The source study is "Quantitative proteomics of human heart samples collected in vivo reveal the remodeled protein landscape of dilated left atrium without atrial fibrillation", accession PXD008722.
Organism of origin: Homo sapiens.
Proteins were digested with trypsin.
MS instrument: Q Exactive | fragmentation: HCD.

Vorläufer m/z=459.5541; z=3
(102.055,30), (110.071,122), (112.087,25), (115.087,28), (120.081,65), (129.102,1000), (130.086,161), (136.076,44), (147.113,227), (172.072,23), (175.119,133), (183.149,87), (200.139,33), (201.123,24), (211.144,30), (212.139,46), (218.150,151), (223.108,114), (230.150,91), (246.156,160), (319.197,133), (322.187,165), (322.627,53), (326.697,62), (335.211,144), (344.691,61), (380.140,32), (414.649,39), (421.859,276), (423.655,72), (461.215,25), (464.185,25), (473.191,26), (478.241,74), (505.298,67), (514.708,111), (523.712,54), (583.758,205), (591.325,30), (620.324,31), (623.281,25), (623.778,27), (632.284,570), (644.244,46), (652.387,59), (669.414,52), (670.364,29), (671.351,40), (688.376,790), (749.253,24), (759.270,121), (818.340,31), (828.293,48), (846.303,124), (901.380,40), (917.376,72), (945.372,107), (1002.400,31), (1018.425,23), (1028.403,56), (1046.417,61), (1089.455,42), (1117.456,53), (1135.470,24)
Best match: LPC[Carbamidomethyl]RDDDSVTAK
Conf.: 99%
Mods: carbamidomethylation on C3 | Chemical formula: C55H93N17O22S | Calculated monoisotopic mass: 1375.6402 Da | Mass error: +0.2 ppm | Bonds covered: 7 of 11
What each peak is:
147.113: y1
218.150: y2
319.197: y3
505.298: y5
620.324: y6
583.758: y10²⁺
632.284: y11²⁺
421.859: y11³⁺
211.144: b2
129.102: y1-H2O
130.086: y1-NH3
200.139: y2-H2O
201.123: y2-NH3
623.281: y11-H2O²⁺
623.778: y11-NH3²⁺
183.149: a2
644.244: int. PC[Carbamidomethyl]RDD
759.270: int. PC[Carbamidomethyl]RDDD
112.087: immonium R-NH3